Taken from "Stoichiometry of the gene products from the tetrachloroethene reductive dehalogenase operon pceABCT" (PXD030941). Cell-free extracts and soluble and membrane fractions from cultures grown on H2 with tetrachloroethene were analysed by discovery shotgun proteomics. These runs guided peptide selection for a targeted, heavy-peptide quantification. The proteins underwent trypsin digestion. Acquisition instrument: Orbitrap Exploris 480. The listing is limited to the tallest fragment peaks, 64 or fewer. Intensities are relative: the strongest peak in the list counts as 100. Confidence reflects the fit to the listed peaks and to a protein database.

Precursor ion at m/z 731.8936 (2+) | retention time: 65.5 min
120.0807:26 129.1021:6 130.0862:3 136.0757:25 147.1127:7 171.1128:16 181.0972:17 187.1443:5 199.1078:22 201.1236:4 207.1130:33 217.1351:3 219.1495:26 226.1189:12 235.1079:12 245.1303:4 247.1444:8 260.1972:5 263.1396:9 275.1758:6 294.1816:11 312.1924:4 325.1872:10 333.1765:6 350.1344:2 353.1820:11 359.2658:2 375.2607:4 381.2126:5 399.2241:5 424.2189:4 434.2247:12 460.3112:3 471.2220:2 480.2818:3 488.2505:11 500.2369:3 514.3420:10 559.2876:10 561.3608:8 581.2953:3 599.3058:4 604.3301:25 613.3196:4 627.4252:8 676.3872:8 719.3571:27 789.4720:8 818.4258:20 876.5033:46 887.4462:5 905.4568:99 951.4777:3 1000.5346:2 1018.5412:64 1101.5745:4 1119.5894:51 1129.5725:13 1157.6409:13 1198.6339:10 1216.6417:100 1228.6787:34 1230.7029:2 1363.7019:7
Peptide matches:
  VFPTISVDGLTGEK | confident
Mods: none | Calculated monoisotopic mass: 1461.7715 Da | Precursor mass error: +0.8 ppm | Intensity explained: 64% | Bond coverage: 11 of 13 | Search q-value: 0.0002 | Peptide ends: one end was not made by the enzyme | Order taken from the database: G9-L10, G12-E13
Marked peaks: 147.1127 is y1 +K; 333.1765 is y3 +GE; 434.2247 is y4 +T; 604.3301 is y6 +GL; 719.3571 is y7 +D; 818.4258 is y8 +V; 905.4568 is y9 +S; 1018.5412 is y10 +I; 1119.5894 is y11 +T; 1216.6417 is y12 +P; 1363.7019 is y13 +F; 247.1444 is b2 +VF; 129.1021 is y1-18; 130.0862 is y1-17; 887.4462 is y9-18; 1000.5346 is y10-18; 1101.5745 is y11-18; 1198.6339 is y12-18; 219.1495 is a2; 171.1128 is internal-GL; 181.0972 is internal-PT-18; 199.1078 is internal-PT; 201.1236 is internal-IS; 217.1351 is internal-FP-28; 245.1303 is internal-FP; 294.1816 is internal-PTI-18; 312.1924 is internal-PTI; 399.2241 is internal-PTIS; 613.3196 is internal-PTISVD; 120.0807 is Imm-F